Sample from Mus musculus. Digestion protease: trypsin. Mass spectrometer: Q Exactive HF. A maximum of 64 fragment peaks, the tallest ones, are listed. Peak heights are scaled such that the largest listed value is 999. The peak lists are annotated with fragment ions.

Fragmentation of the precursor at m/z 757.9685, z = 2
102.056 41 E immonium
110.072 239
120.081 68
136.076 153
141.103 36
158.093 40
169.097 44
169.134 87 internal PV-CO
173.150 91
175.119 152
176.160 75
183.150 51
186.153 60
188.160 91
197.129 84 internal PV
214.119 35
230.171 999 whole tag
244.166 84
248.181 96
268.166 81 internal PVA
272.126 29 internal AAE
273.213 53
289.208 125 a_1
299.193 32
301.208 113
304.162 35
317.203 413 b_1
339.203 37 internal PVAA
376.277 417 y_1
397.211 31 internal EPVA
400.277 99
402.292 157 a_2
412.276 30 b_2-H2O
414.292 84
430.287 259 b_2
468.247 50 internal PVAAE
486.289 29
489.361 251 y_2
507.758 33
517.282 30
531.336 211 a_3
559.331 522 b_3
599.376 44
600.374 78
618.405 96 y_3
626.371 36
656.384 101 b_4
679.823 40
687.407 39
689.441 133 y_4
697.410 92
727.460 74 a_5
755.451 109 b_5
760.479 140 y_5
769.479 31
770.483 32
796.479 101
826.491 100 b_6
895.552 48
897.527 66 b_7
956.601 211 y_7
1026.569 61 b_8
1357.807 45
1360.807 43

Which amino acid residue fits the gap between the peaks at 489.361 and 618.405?
The step is 129.044; glutamate (E) has residue mass 129.043 and matches it.

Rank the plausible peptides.
#1 [+229.1629]-SLEPVAAELK[+229.1629]	almost certain, 99%

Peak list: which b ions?
b1, b2, b3, b4, b5, b6, b7 and b8.

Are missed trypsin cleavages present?
Missed cleavages: none.